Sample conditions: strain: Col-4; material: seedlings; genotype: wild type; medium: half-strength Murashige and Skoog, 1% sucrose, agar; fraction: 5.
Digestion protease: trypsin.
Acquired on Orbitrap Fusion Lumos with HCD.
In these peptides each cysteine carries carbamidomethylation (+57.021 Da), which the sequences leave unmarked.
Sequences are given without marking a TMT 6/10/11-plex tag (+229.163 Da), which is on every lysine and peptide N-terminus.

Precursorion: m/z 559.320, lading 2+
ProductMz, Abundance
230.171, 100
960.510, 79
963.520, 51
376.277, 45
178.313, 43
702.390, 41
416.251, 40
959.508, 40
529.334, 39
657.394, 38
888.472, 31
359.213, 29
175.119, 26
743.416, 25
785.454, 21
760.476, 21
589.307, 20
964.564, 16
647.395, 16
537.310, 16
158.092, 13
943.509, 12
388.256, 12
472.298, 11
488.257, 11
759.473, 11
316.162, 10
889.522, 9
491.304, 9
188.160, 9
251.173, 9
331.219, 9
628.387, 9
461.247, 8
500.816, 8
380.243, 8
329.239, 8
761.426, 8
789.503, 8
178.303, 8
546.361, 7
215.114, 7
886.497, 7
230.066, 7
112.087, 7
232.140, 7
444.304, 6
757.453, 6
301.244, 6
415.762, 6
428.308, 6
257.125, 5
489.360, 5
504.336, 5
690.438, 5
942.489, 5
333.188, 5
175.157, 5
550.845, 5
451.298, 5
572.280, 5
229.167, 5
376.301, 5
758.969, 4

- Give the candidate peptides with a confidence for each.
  {"WIQQTGR": "high"}

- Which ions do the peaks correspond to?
  imm(R-NH3) = 112.087; y1-NH3 = 158.092; y1 = 175.119; y2-NH3 = 215.114; cleaved tag = 230.171; y2 = 232.140; y3-NH3 = 316.162; y3 = 333.188; a1 = 388.256; b1 = 416.251; y4 = 461.247; b2 = 529.334; y5-NH3 = 572.280; y5 = 589.307; b3 = 657.394; y6 = 702.390; a4 = 757.453; b4 = 785.454; b5 = 886.497

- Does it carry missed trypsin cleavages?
  No.

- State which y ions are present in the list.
  y1, y2, y3, y4, y5 and y6.

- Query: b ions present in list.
  b1, b2, b3, b4 and b5.

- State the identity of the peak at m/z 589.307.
  The signal at m/z 589.307 is annotated y5: the last 5 residues (QQTGR), charge 1+.